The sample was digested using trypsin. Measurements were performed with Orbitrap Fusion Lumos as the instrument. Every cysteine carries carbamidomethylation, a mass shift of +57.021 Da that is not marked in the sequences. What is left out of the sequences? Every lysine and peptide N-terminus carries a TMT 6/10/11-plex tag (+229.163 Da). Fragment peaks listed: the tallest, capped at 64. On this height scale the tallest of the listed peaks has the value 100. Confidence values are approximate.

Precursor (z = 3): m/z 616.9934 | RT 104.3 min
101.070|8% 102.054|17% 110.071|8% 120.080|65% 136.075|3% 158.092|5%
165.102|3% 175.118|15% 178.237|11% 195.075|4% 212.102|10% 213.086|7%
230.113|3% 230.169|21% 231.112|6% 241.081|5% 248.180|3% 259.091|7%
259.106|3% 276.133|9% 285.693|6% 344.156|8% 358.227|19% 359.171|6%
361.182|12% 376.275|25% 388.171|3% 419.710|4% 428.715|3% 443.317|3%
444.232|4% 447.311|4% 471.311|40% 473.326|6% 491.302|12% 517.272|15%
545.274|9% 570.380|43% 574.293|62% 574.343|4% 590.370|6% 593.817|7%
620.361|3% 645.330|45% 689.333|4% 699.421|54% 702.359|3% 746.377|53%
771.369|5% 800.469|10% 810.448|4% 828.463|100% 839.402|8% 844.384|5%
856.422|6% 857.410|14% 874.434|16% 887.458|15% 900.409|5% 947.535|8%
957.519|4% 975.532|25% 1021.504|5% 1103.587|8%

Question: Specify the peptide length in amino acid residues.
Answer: 15 residues long.

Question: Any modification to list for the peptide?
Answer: No modifications to list.

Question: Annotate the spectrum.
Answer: immonium Q at 101.070, immonium E at 102.054, immonium F at 120.080, y1-NH3+ at 158.092, y1+ at 175.118, int. QT-H2O at 212.102, int. QT at 230.113, tag ion at 230.169, int. EE-H2O at 241.081, int. EE at 259.091, int. FQ at 276.133, y3-NH3+ at 344.156, b1+ at 358.227, y3+ at 361.182, y9-H2O++ at 428.715, a2+ at 443.317, b2+ at 471.311, y5+ at 517.272, b3+ at 570.380, y6+ at 574.293, y7+ at 645.330, b4+ at 699.421, y8+ at 746.377, a5+ at 800.469, b5-H2O+ at 810.448, b5+ at 828.463, y9-H2O+ at 856.422, y9-NH3+ at 857.410, y9+ at 874.434, a6+ at 947.535, b6-H2O+ at 957.519, b6+ at 975.532, y10+ at 1021.504, b7+ at 1103.587

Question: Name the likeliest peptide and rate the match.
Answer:
  QLVEEFQTAGGVGER [almost certain]

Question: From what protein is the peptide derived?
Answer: Choline/carnitine acyltransferase domain-containing protein (CRAT, A0ABI7XV32), residues 68 to 82.

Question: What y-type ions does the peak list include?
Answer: y1, y3, y5, y6, y7, y8, y9 and y10.

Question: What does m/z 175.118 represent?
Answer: For m/z 175.118, the assignment is y1+: the last residue (R), charge 1+.